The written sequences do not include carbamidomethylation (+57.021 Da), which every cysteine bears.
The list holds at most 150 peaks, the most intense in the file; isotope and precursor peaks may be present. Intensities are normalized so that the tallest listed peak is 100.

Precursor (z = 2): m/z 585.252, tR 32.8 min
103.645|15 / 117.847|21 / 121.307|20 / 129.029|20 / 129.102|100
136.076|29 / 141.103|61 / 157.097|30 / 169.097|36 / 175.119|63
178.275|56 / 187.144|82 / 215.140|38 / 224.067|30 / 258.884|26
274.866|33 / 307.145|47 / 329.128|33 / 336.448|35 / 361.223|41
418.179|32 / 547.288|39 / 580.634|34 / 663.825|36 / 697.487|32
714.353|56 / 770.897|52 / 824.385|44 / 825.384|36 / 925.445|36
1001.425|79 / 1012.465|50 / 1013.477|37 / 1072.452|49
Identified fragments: 307.145 y(2), 1001.425 y(7), 1072.452 y(8), 169.097 b(2), 329.128 b(3), 129.102 y(1)-18, 418.179 y(3)-18, 141.103 a(2), 136.076 Imm-Y
Ranking: {"PACYEIECK": 0.98}
Elemental formula: C49H76N12O17S2
Theoretical neutral mass: 1168.4893 Da
Explained intensity: 33%
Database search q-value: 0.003
Source protein: Complement factor H isoform X1 (CFH, A0A6P9ETT6)
Location: 259-267
Protein's organism: Zalophus californianus
Precursor neutral mass: 1168.489 Da

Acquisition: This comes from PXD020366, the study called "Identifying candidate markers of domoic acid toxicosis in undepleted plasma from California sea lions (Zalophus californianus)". The origin of the sample is Zalophus californianus. Plasma diluted, reduced (DTT), alkylated (chloroacetamide), LysC/trypsin digested, C18 spin-column cleanup; nanoLC C18 65 min gradient on Orbitrap Fusion Lumos, positive mode, data-dependent HCD, high-resolution MS1 and MS2, label-free MS1 quantification. Sample details: material: plasma, undepleted. Proteins were cut into peptides with trypsin. Instrument for these spectra: Orbitrap Fusion Lumos.